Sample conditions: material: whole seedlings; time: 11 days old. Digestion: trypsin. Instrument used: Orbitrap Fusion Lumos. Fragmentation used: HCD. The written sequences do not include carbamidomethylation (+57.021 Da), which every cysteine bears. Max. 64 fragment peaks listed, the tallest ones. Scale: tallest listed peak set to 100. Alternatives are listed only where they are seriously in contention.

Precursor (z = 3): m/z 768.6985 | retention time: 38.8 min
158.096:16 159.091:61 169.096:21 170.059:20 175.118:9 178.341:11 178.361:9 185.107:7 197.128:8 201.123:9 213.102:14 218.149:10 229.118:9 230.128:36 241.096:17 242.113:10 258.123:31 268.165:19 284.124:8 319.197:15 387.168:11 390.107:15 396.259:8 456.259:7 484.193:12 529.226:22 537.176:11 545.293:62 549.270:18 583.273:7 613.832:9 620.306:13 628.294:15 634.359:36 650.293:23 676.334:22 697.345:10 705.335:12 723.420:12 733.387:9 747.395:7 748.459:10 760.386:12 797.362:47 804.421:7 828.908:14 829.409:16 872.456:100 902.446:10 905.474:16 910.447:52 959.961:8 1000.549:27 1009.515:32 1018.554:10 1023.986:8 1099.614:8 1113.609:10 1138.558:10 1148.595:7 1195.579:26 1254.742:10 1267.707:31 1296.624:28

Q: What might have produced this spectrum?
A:
1. WAENFCNDPAVKPVMPETAK	confident, 99%

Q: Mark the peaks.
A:
ion	m/z
imm. W	159.091
internal PA	169.096
internal PV	197.128
y2-NH3	201.123
y2	218.149
a2	230.128
b2	258.123
internal PAV	268.165
internal DPA	284.124
y3	319.197
b3	387.168
internal CND	390.107
internal PAVK	396.259
internal FCND	537.176
y5	545.293
y12++	634.359
y6	676.334
y15++	828.908
y15++ 13C	829.409
y8	872.456
y16++	902.446
y9	1000.549
y18++	1023.986
y10	1099.614
y12	1267.707

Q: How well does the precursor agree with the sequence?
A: Error +1.0 ppm vs. calculated m/z 768.6978.